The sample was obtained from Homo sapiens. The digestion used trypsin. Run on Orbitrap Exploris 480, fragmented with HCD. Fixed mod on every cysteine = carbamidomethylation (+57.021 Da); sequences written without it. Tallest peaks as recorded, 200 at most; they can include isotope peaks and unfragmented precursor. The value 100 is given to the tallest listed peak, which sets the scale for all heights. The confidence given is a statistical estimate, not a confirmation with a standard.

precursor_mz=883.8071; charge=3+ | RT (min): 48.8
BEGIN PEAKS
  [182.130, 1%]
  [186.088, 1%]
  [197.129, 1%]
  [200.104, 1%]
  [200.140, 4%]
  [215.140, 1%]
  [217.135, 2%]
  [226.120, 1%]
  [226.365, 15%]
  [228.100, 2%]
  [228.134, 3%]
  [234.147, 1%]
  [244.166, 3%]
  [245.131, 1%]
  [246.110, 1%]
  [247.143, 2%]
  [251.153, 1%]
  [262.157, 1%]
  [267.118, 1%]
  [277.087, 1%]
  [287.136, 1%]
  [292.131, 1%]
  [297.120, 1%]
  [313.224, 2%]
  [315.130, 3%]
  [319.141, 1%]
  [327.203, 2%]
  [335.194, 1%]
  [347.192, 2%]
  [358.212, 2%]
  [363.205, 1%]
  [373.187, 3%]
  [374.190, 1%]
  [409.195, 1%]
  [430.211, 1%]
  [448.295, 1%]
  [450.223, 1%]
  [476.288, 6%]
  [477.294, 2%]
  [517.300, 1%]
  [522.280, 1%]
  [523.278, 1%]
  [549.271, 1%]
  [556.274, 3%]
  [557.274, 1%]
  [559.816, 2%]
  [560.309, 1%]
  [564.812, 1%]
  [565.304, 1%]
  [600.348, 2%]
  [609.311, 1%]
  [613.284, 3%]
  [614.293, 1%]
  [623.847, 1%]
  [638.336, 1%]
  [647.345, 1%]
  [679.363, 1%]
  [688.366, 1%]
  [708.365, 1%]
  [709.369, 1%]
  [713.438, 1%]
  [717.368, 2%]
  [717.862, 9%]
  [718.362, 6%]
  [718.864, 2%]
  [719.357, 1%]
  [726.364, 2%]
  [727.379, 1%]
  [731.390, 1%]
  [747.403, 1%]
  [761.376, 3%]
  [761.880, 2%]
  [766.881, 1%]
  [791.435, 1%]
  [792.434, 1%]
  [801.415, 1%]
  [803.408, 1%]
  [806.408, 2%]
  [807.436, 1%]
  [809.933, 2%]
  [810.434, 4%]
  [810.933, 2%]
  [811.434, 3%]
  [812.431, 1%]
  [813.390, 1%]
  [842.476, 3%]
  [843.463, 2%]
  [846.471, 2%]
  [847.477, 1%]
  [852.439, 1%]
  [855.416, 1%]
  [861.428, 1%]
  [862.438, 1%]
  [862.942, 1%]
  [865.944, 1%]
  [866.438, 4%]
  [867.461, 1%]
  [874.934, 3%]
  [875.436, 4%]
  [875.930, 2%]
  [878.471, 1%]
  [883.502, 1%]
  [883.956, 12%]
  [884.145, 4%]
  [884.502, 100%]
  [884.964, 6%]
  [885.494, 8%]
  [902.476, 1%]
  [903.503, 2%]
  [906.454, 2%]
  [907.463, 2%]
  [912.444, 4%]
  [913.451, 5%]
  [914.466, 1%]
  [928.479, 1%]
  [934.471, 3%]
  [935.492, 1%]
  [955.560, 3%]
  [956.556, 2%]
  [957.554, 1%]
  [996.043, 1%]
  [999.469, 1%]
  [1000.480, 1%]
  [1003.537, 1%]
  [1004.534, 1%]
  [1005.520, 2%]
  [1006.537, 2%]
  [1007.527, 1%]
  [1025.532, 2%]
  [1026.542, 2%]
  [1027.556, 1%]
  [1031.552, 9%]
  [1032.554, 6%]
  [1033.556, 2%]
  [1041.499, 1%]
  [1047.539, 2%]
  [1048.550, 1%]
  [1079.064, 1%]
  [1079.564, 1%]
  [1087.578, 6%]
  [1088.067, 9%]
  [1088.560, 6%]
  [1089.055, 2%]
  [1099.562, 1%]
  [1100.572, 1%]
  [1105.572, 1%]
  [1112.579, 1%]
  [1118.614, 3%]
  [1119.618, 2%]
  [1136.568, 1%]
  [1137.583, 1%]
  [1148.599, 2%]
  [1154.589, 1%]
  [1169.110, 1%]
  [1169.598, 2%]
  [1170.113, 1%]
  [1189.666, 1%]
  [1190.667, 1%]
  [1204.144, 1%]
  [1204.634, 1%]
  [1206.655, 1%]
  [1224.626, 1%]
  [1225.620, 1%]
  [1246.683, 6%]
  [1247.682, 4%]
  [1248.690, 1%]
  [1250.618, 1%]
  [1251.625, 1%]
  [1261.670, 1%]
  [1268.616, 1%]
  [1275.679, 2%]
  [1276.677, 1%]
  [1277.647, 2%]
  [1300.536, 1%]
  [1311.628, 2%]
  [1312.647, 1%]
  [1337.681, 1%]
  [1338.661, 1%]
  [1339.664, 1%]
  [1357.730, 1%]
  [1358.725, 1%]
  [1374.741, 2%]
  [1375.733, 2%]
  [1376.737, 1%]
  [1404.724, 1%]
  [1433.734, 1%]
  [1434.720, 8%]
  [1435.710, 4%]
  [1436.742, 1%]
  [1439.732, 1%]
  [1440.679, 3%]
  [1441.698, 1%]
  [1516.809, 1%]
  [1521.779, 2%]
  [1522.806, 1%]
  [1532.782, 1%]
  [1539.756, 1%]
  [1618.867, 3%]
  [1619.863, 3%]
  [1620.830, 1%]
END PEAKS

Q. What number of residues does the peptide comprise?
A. 24 residues.

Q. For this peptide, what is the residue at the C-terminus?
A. Lysine, symbol K.

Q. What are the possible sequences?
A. {"KALYPSSVGQPFQGAYLEINKNPK": "almost certain, 99%"}

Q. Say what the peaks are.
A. 182.130 b(2)-18; 200.140 b(2); 244.166 y(2); 292.131 int GAY; 313.224 b(3); 358.212 y(3); 373.187 int QPF; 374.190 int QPF iso1; 430.211 int GQPF; 448.295 a(4); 476.288 b(4); 477.294 b(4) iso1; 556.274 int PSSVGQ; 557.274 int PSSVGQ iso1; 559.816 y(9)^2; 564.812 b(11)^2; 600.348 y(5); 623.847 y(11)^2; 638.336 b(12)^2; 679.363 y(12)-17^2; 713.438 y(6); 747.403 b(7); 801.415 y(14)-17^2; 809.933 y(14)^2; 810.434 y(14)^2 iso1; 810.933 y(14)^2 iso2; 811.434 y(14)^2 iso3; 842.476 y(7); 846.471 b(8); 847.477 b(8) iso1; 885.494 b(9)-18; 902.476 y(16)^2; 903.503 b(9); 955.560 y(8); 956.556 y(8) iso1; 957.554 y(8) iso2; 1025.532 b(19)^2; 1031.552 b(10); 1032.554 b(10) iso1; 1033.556 b(10) iso2; 1079.064 y(20)-17^2; 1079.564 y(20)-17^2 iso1; 1087.578 y(20)^2; 1118.614 y(9); 1119.618 y(9) iso1; 1169.110 y(21)^2; 1189.666 y(10); 1190.667 y(10) iso1; 1246.683 y(11); 1247.682 a(12); 1248.690 a(12) iso1; 1275.679 b(12); 1276.677 b(12) iso1; 1357.730 y(12)-17; 1358.725 y(12)-17 iso1; 1374.741 y(12); 1375.733 y(12) iso1; 1376.737 y(12) iso2; 1618.867 y(14); 1619.863 y(14) iso1

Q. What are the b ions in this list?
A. b2, b3, b4, b7, b8, b9, b10, b11, b12 and b19.

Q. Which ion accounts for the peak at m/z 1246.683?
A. For m/z 1246.683, the assignment is y(11): the last 11 residues (GAYLEINKNPK), charge 1+.